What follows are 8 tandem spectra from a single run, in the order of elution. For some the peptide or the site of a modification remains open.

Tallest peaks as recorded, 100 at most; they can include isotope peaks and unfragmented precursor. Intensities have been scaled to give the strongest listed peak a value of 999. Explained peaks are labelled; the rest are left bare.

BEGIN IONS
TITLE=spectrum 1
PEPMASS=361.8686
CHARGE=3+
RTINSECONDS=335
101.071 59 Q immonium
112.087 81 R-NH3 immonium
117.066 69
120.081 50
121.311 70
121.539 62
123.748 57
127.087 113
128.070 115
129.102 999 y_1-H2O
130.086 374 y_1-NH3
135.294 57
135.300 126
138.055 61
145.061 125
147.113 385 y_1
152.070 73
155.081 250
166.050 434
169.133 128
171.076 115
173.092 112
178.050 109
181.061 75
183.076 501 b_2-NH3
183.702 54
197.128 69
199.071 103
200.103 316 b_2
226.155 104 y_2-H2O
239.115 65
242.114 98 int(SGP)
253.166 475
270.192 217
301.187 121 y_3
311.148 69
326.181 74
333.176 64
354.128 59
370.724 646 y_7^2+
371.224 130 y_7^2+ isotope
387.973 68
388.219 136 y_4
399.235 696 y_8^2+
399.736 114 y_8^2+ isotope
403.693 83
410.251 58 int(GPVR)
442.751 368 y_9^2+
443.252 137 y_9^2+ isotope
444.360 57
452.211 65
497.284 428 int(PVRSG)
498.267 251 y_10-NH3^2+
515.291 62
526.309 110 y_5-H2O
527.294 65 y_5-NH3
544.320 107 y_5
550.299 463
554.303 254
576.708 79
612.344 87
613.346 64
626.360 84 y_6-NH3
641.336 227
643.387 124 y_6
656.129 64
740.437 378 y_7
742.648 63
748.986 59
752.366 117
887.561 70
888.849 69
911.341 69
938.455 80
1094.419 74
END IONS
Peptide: AQSGPVRSGPK 0.99

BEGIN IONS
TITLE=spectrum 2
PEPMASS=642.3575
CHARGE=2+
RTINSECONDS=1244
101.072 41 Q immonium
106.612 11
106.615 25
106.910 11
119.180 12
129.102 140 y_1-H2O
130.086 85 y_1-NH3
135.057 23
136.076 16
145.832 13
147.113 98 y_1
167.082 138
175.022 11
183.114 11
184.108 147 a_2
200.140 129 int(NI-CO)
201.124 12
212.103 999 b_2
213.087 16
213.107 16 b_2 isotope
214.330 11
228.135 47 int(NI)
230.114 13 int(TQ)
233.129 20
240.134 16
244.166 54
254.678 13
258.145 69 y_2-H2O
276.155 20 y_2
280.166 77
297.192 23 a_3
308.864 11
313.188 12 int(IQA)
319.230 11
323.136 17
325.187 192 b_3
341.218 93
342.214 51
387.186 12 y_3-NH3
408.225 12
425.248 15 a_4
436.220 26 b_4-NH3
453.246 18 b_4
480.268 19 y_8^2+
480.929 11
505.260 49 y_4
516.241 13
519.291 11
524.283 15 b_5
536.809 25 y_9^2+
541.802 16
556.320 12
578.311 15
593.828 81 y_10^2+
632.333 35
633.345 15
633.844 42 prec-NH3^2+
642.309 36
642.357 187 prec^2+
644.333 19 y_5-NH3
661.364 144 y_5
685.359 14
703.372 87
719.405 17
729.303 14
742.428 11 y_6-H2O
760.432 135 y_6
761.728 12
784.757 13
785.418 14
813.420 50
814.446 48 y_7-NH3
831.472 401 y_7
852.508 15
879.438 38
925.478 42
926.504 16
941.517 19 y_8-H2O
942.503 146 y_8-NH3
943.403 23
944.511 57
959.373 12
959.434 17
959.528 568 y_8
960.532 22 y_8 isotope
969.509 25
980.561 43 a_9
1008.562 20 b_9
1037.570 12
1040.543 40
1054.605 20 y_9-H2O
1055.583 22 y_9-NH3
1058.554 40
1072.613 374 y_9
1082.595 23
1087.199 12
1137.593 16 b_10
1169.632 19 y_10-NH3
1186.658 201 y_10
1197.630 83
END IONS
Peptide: PNIQAVRTQEK 0.99

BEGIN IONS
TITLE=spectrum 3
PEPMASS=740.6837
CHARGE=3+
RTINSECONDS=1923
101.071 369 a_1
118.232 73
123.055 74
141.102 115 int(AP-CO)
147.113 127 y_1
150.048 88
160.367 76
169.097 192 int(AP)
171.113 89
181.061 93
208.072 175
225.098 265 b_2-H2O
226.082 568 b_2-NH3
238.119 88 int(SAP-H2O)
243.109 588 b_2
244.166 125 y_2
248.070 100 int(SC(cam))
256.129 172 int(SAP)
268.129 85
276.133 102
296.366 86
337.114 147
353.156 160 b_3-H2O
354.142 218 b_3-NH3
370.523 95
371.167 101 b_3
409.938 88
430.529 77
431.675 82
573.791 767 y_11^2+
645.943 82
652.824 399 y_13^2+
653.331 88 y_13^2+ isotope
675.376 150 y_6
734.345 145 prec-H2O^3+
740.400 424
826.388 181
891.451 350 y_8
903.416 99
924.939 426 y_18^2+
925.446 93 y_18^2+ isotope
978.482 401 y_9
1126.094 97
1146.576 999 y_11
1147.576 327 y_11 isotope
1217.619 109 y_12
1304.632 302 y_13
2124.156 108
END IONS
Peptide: QNQPTSC(cam)VSAPASSETSRSPK isolated at M+1 0.99

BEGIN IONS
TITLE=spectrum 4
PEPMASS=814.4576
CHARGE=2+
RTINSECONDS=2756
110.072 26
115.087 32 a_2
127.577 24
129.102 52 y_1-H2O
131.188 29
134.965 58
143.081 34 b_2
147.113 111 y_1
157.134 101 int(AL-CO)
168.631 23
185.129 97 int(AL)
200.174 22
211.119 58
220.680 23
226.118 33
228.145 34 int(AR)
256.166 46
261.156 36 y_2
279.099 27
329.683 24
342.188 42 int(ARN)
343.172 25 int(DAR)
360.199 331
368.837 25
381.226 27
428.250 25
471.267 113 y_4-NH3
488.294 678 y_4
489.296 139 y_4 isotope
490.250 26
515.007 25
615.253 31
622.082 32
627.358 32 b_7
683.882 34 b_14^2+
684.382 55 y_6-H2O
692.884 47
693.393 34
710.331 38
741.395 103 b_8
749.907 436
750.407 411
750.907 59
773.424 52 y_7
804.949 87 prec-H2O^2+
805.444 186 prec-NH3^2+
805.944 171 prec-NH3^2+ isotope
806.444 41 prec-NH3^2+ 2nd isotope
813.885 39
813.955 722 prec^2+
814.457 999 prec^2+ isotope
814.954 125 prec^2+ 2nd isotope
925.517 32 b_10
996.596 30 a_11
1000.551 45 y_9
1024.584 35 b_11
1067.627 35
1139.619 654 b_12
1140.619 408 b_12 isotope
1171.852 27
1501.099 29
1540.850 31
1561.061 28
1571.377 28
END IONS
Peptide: AASGALRNLAVDARNK isolated at M+1 0.99

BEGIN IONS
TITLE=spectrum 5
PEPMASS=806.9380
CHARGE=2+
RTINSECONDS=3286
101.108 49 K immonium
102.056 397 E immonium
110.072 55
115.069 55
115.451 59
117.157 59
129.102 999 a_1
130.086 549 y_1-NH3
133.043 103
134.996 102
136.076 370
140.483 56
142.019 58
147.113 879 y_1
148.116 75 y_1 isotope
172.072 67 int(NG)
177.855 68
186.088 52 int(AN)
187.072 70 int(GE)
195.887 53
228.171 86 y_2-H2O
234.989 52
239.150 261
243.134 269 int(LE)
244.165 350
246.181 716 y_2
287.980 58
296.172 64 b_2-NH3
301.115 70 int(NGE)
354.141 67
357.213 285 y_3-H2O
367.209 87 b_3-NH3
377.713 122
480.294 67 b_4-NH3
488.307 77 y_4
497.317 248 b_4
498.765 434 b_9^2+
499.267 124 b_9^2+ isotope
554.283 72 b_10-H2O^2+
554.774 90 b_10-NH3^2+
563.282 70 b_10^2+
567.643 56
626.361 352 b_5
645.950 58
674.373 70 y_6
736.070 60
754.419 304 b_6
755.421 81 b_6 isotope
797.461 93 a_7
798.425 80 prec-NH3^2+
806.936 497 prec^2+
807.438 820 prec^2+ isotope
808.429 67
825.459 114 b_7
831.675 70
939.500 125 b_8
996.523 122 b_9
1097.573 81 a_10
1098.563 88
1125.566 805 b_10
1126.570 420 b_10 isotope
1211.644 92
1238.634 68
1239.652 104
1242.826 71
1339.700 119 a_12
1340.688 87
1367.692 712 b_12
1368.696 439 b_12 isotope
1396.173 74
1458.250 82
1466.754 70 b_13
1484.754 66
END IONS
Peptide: (cam)-VRALEQANGELEVK 0.30

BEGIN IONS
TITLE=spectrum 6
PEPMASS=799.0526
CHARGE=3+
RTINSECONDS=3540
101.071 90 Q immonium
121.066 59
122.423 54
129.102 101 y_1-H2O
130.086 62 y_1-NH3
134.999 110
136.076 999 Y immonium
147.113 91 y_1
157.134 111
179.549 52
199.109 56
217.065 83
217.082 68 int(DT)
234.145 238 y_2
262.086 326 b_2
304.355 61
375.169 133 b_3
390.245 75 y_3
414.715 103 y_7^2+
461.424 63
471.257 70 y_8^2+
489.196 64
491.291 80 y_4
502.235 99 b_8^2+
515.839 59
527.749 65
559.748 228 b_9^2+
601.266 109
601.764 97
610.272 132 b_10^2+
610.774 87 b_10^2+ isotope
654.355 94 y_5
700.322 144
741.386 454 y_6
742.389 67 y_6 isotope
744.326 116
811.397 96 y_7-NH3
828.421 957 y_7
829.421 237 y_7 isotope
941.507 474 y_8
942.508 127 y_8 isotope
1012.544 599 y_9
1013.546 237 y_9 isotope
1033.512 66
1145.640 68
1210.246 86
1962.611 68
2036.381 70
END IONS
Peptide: M(ox)NISRQEQDTYALSSYTRSK isolated at M+1 0.99

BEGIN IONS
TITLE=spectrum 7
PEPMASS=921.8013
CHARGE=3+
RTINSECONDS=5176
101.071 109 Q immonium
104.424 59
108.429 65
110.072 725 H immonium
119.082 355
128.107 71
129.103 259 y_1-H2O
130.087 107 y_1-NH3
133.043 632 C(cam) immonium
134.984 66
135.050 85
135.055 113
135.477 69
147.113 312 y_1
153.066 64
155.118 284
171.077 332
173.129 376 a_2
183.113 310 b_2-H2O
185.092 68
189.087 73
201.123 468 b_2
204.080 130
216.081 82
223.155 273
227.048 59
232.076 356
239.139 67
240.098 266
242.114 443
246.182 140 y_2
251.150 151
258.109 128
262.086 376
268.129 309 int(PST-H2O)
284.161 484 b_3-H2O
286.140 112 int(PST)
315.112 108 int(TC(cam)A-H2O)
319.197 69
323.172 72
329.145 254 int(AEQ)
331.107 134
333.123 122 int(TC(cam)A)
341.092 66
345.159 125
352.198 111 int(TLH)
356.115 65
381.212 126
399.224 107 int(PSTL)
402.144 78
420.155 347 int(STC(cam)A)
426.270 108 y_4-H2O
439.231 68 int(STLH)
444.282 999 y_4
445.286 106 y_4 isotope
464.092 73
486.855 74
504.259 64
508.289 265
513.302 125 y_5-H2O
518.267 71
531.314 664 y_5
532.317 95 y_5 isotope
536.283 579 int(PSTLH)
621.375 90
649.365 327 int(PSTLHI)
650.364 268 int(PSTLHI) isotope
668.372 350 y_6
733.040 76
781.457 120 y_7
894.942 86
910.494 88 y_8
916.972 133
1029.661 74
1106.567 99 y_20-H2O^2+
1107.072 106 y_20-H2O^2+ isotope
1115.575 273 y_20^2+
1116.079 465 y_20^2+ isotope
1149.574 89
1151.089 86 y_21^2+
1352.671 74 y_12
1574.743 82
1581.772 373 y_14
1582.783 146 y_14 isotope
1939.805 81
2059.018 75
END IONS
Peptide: ISTC(cam)APSTLHITQNAEQELHSPTVK isolated at M+1 0.99

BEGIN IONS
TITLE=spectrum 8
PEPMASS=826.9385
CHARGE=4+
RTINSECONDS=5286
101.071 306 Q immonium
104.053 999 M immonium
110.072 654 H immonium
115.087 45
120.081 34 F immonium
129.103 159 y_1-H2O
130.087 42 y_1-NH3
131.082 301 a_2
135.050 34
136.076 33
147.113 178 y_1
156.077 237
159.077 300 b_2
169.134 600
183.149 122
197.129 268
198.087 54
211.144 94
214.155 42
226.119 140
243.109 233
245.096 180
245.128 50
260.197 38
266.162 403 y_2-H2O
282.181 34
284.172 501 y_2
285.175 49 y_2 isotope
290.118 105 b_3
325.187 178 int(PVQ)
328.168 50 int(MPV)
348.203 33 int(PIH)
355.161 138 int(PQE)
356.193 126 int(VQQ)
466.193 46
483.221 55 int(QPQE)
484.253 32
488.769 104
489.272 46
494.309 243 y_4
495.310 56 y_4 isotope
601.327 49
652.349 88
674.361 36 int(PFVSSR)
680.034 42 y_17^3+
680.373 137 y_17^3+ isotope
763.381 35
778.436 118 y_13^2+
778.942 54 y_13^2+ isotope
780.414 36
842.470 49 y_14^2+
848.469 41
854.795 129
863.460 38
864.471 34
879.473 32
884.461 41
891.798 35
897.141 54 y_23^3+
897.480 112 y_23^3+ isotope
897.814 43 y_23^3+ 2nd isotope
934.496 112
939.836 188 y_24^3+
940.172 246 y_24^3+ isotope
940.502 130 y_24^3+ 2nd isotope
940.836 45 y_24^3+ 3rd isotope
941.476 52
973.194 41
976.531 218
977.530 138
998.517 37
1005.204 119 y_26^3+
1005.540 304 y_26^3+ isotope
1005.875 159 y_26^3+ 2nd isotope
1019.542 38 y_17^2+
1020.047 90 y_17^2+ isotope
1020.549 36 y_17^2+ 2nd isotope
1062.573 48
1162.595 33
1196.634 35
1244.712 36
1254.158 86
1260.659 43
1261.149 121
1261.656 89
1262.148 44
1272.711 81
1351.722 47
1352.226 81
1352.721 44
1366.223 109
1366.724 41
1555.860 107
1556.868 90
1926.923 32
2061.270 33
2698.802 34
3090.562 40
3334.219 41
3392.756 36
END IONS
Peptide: SAMPVQQARPAQPQEQPFVSSRFLQPIHK isolated at M+2 0.90

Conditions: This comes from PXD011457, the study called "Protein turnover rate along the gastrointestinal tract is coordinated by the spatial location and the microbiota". The specimen is from Mus musculus. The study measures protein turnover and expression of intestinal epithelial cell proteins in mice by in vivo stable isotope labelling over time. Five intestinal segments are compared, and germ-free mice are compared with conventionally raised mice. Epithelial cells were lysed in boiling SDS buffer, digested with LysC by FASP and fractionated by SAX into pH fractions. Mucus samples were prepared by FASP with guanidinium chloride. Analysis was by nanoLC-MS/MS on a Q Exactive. Fragmentation type: HCD.